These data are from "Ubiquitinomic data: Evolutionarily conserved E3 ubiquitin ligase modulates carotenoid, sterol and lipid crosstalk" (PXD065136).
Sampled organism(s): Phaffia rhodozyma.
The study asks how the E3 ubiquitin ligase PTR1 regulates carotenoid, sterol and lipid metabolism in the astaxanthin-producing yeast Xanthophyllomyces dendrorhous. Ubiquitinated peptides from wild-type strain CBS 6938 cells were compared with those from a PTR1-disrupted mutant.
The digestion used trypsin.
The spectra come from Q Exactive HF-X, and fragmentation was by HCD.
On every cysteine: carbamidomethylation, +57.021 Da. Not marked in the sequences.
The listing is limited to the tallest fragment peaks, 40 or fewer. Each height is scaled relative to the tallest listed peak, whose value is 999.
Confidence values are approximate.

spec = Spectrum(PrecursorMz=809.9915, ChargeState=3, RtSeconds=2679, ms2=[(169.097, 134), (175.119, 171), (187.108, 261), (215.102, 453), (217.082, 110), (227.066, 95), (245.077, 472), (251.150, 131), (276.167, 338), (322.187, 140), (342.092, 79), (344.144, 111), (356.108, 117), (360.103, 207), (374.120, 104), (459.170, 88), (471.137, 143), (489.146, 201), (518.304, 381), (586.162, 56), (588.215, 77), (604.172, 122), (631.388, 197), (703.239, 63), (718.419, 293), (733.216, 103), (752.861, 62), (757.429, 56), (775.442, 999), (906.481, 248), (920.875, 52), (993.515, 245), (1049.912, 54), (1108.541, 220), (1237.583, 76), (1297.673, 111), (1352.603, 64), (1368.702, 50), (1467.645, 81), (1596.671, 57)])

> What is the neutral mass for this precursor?
Take the m/z, subtract 1.00728, multiply what remains by 3, and you get 2426.953 Da.

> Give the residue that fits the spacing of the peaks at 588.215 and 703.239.
With a residue mass of 115.027, aspartate (D) matches the gap of 115.024.

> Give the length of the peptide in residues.
Peptide length = 20 residues.

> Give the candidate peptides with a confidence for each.
VDEDEDEEDDEDSMGSLK[GG]TR
Est. probability: 99%
Alternatives: -

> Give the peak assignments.
775.442 y6; 245.077 internal DE; 215.102 b2; 518.304 y3; 276.167 y2; 718.419 y5; 187.108 a2; 906.481 y7; 993.515 y8; 1108.541 y9; 360.103 internal DED; 489.146 internal DEDE; 631.388 y4; 175.119 y1; 356.108 internal EDE-H2O; 344.144 b3; 217.082 internal DE-CO; 374.120 internal EDE; 227.066 internal DE-H2O; 459.170 b4; 1467.645 y12; 342.092 internal DED-H2O; 588.215 b5; 1237.583 y10; 1352.603 y11; 703.239 b6; 1596.671 y13; 757.429 y6-H2O; 920.875 y15^2

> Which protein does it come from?
Na h exchanger 1 (A0A0F7SX46), residues 562 to 581.

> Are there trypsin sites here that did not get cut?
No missed sites.

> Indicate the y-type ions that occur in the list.
y1, y2, y3, y4, y5, y6, y7, y8, y9, y10, y11, y12, y13 and y15.

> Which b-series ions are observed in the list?
b2, b3, b4, b5 and b6.